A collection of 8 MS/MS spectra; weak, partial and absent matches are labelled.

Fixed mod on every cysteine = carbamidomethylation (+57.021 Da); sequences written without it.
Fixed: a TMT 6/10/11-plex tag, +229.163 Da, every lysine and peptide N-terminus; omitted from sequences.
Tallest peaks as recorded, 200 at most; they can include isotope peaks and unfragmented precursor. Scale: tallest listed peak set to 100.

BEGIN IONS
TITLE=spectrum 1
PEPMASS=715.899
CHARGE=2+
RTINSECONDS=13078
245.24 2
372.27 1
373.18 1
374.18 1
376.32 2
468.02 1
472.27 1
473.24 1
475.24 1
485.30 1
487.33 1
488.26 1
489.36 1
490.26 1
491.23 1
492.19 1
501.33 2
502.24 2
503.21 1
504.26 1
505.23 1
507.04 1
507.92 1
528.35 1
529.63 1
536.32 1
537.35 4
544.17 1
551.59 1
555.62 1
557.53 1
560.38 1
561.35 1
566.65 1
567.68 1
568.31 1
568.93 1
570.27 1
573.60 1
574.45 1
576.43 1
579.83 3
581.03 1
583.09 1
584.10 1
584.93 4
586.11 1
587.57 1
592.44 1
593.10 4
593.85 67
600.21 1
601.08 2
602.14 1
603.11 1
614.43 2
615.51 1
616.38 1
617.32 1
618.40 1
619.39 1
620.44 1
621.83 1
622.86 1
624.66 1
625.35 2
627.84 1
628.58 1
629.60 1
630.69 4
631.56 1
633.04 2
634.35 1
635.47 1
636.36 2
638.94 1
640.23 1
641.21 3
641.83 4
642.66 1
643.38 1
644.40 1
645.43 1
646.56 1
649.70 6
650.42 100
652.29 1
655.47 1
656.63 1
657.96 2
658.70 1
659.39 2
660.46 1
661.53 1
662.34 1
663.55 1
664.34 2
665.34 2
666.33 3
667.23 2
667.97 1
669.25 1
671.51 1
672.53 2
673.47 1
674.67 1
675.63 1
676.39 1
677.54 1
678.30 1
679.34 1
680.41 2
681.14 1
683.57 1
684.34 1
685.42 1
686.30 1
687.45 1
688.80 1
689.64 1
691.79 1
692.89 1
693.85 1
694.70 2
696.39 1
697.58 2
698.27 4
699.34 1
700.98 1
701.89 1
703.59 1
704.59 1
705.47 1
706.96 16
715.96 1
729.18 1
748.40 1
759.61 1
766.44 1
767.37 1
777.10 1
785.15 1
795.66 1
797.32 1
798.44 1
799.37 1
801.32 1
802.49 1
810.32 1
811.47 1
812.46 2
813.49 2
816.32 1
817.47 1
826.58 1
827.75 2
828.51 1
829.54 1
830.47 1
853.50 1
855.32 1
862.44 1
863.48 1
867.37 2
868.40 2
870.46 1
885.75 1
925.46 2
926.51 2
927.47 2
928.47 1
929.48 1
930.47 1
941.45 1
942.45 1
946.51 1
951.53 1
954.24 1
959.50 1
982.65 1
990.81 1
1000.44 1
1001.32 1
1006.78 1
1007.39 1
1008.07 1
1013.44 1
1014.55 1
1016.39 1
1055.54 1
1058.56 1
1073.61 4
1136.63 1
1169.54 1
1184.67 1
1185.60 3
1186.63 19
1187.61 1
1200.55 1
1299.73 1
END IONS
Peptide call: AALETDENLLL (confidence 90%)
Chemical formula: C60[13C]4H108N13[15N]O22 | Backbone bonds with an ion: 2 of 10 | Precursor neutral mass: 1429.783 Da | Residues the ladder does not order: A1-N8
Explained peaks: y2 245.24 | y6-H2O 698.27 | y6-H2O iso1 699.34 | precursor-H2O²⁺ 706.96 | b6-H2O 812.46 | b8 1073.61 | b9 1186.63 | b9 iso1 1187.61

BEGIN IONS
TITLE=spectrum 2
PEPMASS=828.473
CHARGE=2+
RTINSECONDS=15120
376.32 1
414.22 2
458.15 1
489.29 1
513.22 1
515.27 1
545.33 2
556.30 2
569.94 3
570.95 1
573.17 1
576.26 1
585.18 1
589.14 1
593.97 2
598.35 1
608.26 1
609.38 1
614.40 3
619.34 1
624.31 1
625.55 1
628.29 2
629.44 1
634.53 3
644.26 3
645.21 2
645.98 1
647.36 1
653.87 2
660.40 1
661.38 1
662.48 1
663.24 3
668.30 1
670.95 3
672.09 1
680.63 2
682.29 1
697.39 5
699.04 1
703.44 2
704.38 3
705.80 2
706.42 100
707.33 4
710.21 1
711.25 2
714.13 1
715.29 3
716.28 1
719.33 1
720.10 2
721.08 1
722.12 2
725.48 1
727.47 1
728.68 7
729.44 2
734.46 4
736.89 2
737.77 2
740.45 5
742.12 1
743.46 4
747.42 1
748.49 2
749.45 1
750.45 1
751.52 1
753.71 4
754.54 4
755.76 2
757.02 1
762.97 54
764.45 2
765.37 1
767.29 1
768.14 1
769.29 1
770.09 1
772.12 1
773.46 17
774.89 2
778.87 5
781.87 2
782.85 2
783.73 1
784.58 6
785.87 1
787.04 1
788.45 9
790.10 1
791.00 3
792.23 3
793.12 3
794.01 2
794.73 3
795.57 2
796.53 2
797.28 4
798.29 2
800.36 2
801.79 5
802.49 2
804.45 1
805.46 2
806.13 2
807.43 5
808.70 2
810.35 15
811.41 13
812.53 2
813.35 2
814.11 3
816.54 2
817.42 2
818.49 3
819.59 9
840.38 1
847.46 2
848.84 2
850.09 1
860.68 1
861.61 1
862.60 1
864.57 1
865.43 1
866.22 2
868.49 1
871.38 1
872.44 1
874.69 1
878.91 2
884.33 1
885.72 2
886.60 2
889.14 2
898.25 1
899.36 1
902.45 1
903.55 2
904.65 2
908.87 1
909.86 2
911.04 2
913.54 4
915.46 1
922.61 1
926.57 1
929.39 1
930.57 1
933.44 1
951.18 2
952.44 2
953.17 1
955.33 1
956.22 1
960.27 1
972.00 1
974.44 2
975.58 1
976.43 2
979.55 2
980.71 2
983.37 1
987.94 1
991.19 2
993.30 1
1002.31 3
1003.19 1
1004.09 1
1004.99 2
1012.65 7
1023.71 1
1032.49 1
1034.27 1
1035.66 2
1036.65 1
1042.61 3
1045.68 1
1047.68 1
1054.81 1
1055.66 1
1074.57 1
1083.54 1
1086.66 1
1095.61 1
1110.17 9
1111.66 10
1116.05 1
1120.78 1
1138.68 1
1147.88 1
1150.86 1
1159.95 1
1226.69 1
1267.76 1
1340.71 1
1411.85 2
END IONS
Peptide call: GLDVGLEVVDNALL (confidence 90%)
Chemical formula: C71[13C]4H127N16[15N]O24 | Backbone bonds with an ion: 6 of 13 | Protein: Aminomethyltransferase (Amt, Q5XI85) | Taxon: Rattus norvegicus | Precursor neutral mass: 1654.931 Da | Residues the ladder does not order: G1-V4, G5-L6, D10-A12
Explained peaks: y5 545.33 | b4 614.40 | y6 644.26 | y6 iso1 645.21 | y7 743.46 | b6 784.58 | precursor-H2O²⁺ 819.59 | b7 913.54 | b8 1012.65 | y10 1042.61 | b9 1111.66 | b12 1411.85

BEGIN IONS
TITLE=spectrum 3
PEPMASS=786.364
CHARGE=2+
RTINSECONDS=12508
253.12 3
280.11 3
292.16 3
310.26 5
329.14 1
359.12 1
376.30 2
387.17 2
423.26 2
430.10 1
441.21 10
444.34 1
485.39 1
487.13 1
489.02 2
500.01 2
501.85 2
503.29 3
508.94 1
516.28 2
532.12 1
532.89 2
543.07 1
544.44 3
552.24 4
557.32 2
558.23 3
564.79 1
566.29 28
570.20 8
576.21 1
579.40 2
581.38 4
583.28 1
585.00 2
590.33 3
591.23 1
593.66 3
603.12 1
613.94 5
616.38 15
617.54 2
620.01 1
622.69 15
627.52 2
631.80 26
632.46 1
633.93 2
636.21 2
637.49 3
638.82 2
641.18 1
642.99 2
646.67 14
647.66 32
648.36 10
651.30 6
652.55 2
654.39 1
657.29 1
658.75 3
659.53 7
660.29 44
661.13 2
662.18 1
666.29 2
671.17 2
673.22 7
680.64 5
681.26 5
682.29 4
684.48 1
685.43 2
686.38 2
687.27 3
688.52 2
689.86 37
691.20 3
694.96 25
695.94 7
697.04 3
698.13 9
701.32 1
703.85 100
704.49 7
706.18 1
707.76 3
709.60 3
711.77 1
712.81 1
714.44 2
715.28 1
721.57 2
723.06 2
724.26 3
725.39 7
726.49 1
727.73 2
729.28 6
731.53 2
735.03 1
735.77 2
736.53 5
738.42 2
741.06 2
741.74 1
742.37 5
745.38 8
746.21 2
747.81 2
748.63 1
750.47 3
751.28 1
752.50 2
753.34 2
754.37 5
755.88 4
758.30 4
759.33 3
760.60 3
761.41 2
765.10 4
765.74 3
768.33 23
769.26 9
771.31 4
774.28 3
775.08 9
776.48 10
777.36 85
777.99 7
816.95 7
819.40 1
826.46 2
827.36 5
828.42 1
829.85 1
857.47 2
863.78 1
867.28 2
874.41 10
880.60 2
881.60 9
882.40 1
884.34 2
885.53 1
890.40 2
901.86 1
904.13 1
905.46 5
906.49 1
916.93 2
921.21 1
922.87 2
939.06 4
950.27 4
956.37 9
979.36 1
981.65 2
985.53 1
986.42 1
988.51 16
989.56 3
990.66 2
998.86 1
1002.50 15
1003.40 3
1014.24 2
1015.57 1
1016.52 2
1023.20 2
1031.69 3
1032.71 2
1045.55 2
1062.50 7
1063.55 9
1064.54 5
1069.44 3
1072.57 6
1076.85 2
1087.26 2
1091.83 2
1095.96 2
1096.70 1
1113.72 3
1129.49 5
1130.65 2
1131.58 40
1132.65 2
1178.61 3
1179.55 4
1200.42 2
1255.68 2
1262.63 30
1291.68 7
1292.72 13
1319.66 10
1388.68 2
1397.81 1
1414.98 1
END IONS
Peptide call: SWIEEQEMGSF (confidence 99%)
Chemical formula: C67[13C]4H103N14[15N]O23S | Backbone bonds with an ion: 8 of 10 | Protein: Cytosol aminopeptidase (Lap3, Q68FS4) | Taxon: Rattus norvegicus | Precursor neutral mass: 1570.713 Da | Residues the ladder does not order: S1-W2, S10-F11
Explained peaks: y2 253.12 | y3-H2O 292.16 | y3 310.26 | y4-H2O 423.26 | y4 441.21 | b2 503.29 | y5-H2O 552.24 | y5 570.20 | b3 616.38 | b3 iso1 617.54 | y6-NH3 681.26 | b4 745.38 | b4 iso1 746.21 | precursor-H2O²⁺ 777.36 | y7 827.36 | y7 iso1 828.42 | b5 874.41 | y8 956.37 | b6 1002.50 | b6 iso1 1003.40 | y9 1069.44 | b7 1131.58 | b7 iso1 1132.65 | b8 1262.63 | b9 1319.66

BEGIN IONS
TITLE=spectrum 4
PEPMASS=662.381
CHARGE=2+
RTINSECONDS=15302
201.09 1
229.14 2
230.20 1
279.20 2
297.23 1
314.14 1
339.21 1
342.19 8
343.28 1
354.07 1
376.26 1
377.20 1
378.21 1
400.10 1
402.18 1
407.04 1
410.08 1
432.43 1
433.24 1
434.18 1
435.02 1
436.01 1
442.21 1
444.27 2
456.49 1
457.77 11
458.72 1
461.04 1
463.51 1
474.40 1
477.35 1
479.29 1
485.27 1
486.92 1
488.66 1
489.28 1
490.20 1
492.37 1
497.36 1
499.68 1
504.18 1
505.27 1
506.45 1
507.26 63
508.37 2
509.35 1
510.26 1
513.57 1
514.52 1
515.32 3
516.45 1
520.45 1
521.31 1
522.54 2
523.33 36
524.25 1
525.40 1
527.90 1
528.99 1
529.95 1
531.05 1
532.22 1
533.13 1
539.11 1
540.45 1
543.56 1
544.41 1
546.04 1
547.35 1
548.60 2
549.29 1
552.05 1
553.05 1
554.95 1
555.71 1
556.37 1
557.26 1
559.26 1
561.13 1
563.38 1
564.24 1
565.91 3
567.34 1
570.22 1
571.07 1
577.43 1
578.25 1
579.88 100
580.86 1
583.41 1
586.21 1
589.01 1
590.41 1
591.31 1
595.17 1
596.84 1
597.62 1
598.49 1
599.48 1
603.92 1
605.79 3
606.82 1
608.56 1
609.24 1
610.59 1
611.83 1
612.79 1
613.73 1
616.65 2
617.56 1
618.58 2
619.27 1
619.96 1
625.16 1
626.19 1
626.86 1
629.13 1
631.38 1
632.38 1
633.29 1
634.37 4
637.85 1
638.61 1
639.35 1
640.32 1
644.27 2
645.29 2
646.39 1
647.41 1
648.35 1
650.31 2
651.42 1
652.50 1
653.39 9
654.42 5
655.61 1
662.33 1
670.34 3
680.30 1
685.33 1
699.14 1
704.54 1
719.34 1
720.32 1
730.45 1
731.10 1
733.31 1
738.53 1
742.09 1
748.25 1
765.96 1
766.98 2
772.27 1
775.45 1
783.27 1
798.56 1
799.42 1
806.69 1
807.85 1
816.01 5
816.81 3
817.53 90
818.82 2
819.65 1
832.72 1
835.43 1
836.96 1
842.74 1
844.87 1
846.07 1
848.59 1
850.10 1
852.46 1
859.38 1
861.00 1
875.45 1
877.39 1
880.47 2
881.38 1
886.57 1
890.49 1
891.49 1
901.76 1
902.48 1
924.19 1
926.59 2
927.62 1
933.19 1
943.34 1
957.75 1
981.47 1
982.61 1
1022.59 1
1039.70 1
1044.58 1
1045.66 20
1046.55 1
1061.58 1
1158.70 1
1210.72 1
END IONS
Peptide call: LTPLYPMLF (confidence 99%)
Chemical formula: C63[13C]4H103N10[15N]O14S | Backbone bonds with an ion: 3 of 8 | Protein: Selenocysteine lyase (Scly, Q68FT9) | Taxon: Rattus norvegicus | Precursor neutral mass: 1322.747 Da | Residues the ladder does not order: L1-L4, P6-M7, L8-F9
Explained peaks: y2 279.20 | y4 507.26 | y4 iso1 508.37 | b3-H2O 523.33 | b3-H2O iso1 524.25 | precursor-H2O²⁺ 653.39 | y5 670.34 | b5 817.53 | b7 1045.66 | b7 iso1 1046.55

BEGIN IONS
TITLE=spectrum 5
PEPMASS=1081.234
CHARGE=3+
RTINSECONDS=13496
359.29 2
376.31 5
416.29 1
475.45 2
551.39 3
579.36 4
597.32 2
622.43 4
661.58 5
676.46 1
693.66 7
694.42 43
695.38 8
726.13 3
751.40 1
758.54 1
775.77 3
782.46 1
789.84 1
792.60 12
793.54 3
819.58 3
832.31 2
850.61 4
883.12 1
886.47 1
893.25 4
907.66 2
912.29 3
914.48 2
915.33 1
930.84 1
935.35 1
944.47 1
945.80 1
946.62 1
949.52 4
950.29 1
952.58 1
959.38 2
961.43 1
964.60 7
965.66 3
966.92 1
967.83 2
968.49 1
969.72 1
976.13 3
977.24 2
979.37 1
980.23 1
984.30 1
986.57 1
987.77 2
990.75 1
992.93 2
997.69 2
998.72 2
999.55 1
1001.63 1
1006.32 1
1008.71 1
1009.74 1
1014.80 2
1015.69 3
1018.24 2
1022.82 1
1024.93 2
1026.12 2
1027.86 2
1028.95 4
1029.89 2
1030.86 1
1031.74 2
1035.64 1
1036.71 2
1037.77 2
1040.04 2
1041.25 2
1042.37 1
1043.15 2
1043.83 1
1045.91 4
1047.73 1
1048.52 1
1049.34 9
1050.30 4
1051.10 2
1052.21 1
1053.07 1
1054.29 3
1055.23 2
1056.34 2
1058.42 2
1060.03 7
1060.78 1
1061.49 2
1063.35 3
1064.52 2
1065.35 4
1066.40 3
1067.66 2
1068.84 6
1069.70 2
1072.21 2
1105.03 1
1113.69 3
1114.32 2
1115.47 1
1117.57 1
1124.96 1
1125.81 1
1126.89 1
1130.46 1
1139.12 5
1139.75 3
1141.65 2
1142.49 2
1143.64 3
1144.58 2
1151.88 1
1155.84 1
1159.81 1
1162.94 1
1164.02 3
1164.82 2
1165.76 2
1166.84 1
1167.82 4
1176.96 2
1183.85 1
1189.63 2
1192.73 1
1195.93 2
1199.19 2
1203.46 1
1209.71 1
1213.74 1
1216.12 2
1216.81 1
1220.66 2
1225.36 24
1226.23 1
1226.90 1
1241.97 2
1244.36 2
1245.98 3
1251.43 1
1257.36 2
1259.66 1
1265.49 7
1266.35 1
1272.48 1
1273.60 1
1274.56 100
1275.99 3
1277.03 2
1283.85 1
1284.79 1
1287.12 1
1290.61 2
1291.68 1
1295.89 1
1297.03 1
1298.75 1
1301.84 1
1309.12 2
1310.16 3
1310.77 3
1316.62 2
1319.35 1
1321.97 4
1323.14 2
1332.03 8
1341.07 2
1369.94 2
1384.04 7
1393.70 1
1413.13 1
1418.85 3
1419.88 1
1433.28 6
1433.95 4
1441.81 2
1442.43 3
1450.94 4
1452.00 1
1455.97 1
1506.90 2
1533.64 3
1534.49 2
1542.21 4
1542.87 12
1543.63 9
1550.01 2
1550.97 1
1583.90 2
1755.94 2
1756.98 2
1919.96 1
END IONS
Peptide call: EGYN[Deamidated]GYTGAFQCLVEKGDVAFVK via the M+1 peak (confidence 90%)
Chemical formula: C139[13C]12H229N30[15N]3O43S | Backbone bonds with an ion: 18 of 22 | Precursor neutral mass: 3240.680 Da (M+1 peak) | Residues the ladder does not order: G2-Y3, Y6-T7, G8-A9, C12-L13
Explained peaks: y1 376.31 | y2 475.45 | a3 551.39 | b3 579.36 | y3 622.43 | y8²⁺ 661.58 | y4 693.66 | b4 694.42 | b4 iso1 695.38 | y9²⁺ 726.13 | y5 792.60 | y5 iso1 793.54 | y12²⁺ 912.29 | y7 964.60 | y7 iso1 965.66 | y13²⁺ 976.13 | y14²⁺ 1049.34 | y16²⁺ 1113.69 | b16²⁺ 1139.12 | b9 1143.64 | b9 iso1 1144.58 | b17²⁺ 1167.82 | b18²⁺ 1225.36 | y18²⁺ 1245.98 | y19²⁺ or b19²⁺ 1274.56 | b10 1290.61 | b10 iso1 1291.68 | b20²⁺ 1310.16 | y8 1321.97 | y8 iso1 1323.14 | b11 1418.85 | b11 iso1 1419.88 | y9-NH3 1433.95 | y22²⁺ 1441.81 | y9 1450.94 | y9 iso1 1452.00 | y10 1550.01 | y10 iso1 1550.97

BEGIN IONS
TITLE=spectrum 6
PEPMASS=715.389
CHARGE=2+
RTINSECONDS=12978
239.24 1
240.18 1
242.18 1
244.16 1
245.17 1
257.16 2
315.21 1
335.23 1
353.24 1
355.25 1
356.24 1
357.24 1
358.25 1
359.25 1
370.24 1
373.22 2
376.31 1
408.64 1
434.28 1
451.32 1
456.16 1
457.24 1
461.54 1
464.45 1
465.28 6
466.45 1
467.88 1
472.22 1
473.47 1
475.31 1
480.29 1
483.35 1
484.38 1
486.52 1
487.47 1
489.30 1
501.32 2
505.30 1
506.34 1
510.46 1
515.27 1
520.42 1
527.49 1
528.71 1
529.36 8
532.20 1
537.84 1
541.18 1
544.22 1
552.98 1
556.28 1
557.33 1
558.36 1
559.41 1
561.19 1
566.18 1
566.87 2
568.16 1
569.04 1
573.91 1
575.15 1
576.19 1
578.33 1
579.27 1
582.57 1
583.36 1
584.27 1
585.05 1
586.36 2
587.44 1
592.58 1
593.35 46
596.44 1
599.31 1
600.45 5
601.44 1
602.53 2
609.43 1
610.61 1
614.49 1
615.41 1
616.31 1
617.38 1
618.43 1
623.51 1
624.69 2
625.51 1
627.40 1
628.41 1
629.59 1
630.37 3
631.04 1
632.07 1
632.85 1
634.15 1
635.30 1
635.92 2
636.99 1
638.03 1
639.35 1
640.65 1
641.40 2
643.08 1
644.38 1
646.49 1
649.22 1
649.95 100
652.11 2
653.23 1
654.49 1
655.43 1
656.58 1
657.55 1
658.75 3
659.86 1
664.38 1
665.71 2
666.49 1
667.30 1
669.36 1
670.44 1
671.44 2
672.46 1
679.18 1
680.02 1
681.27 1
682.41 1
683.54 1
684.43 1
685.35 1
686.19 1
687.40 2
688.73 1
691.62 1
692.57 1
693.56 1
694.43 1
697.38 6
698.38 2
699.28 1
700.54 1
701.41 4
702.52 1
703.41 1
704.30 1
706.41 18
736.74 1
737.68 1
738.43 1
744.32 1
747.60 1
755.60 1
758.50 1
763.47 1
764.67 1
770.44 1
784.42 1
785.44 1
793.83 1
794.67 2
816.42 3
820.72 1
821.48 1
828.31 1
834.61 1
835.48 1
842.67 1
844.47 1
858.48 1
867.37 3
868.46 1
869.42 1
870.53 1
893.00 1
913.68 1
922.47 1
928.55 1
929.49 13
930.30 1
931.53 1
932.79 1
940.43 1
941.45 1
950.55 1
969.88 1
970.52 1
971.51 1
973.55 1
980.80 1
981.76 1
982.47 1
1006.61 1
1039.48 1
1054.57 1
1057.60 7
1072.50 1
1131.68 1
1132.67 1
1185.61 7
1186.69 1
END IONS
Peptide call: QVEDDIQQLL (confidence 99%)
Chemical formula: C59[13C]4H105N14[15N]O22 | Backbone bonds with an ion: 5 of 9 | Protein: 26S proteasome regulatory subunit 7 (Psmc2, Q63347) | Taxon: Rattus norvegicus | Precursor neutral mass: 1428.763 Da | Residues the ladder does not order: Q1-D4
Explained peaks: y4 501.32 | b4 701.41 | b4 iso1 702.52 | precursor-H2O²⁺ 706.41 | b5 816.42 | b6 929.49 | b6 iso1 930.30 | b7 1057.60 | b8 1185.61 | b8 iso1 1186.69

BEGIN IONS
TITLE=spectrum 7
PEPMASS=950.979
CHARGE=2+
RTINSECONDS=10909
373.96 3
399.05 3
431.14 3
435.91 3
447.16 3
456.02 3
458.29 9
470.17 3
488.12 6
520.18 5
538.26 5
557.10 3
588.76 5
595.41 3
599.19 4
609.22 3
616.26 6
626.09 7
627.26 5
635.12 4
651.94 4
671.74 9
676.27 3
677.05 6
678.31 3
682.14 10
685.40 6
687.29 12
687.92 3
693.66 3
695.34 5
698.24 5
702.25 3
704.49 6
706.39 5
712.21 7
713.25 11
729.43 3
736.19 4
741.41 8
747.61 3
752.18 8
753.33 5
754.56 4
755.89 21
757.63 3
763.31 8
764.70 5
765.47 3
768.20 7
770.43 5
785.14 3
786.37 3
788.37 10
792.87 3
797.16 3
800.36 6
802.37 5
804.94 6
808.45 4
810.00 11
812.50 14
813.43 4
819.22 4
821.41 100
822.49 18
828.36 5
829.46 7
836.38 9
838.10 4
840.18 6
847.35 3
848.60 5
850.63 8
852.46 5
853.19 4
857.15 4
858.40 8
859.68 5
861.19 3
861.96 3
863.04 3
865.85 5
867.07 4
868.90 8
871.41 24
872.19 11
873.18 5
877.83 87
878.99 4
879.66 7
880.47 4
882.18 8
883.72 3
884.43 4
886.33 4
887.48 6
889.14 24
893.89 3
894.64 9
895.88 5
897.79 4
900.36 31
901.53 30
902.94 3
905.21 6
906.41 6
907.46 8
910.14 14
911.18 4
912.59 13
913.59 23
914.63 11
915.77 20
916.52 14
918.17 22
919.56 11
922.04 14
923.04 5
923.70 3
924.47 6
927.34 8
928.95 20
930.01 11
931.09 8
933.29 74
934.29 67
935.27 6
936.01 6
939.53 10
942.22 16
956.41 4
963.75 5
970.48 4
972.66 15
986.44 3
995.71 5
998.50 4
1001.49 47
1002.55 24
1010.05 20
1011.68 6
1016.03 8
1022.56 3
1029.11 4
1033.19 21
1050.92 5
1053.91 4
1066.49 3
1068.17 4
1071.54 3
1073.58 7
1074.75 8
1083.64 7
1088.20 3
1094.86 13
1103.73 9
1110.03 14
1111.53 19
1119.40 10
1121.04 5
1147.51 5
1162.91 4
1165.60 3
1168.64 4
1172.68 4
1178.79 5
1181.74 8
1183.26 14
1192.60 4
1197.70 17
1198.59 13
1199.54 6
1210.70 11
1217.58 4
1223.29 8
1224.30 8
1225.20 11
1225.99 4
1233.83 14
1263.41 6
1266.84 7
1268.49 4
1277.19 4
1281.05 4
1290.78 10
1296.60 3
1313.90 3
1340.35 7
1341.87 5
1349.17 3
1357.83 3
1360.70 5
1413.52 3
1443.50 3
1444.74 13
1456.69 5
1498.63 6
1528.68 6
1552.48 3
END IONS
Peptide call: EVPESETPVDTNLIE (confidence 30%); or another sequence or form (confidence 70%)
Precursor neutral mass: 1899.943 Da
Explained peaks: b2 458.29 | y6-NH3 687.29 | y8 or b6 900.36 | precursor-H2O²⁺ 942.22 | y9 1001.49 | y9 iso1 1002.55 | b9 1197.70 | b9 iso1 1198.59 | y11 1217.58

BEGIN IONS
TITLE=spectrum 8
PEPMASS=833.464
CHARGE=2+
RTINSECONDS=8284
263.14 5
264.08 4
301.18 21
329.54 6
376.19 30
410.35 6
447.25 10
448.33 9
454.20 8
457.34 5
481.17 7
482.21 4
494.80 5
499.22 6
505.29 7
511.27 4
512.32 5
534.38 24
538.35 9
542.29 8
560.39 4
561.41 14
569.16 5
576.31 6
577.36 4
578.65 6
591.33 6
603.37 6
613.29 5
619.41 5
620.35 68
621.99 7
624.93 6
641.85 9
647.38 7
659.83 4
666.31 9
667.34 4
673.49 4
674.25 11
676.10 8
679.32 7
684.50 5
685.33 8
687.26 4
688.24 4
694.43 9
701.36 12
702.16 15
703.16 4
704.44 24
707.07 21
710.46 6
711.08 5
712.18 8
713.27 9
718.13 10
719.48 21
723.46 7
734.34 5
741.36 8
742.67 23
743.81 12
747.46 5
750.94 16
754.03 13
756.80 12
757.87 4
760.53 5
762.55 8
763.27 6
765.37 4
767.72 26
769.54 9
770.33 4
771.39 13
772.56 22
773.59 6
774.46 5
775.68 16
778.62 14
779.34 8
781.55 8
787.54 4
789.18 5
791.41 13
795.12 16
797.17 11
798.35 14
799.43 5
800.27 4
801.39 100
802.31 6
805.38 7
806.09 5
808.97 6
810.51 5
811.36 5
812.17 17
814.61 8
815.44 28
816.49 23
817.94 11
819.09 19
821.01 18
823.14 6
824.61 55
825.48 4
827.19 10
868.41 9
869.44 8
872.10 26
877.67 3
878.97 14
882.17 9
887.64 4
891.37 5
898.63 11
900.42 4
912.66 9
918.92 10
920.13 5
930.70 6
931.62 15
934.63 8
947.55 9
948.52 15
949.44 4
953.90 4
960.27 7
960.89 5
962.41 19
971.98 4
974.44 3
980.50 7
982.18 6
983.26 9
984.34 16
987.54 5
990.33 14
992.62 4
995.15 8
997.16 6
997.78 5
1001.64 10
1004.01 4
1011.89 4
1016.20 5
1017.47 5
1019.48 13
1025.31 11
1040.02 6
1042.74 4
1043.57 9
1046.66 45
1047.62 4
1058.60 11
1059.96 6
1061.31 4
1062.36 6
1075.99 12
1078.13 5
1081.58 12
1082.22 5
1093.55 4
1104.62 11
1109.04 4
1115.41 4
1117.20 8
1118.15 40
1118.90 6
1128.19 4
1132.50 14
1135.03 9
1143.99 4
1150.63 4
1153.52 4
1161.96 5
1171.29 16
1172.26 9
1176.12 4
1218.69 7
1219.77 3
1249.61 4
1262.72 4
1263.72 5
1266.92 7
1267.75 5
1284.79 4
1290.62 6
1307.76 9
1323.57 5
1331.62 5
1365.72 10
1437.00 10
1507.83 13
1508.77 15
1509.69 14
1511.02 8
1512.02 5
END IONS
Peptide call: AFGDVDGAGISAK (confidence 99%)
Chemical formula: C68[13C]8H122N16[15N]2O23 | Backbone bonds with an ion: 11 of 12 | Protein: NHL repeat containing 2 (Nhlrc2, A0ABK0M4I3) | Taxon: Rattus norvegicus | Precursor neutral mass: 1664.913 Da | Residues the ladder does not order: D6-G7
Explained peaks: b1 301.18 | y1 376.19 | y2 447.25 | b2 448.33 | b3 505.29 | y3 534.38 | b4 620.35 | y4 647.38 | b5-H2O 701.36 | y5 704.44 | b5 719.48 | y7-NH3 815.44 | precursor-H2O²⁺ 824.61 | b7 891.37 | y8 947.55 | b8 962.41 | b9 1019.48 | y9 1046.66 | y9 iso1 1047.62 | a10 1104.62 | b10 1132.50 | y11 1218.69 | b12 1290.62 | y12 1365.72

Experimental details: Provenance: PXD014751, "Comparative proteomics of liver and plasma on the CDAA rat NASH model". Source species: Rattus norvegicus. Conditions of this sample: strain: Han Wistar (RjHan:WI); time: 12 weeks on diet; diet: CDAA and CSAA animals mixed in one TMT plex. The protease here was trypsin. Acquired on Orbitrap Fusion Lumos with CID. Low-resolution MS/MS; allow 0.5 m/z on fragment masses.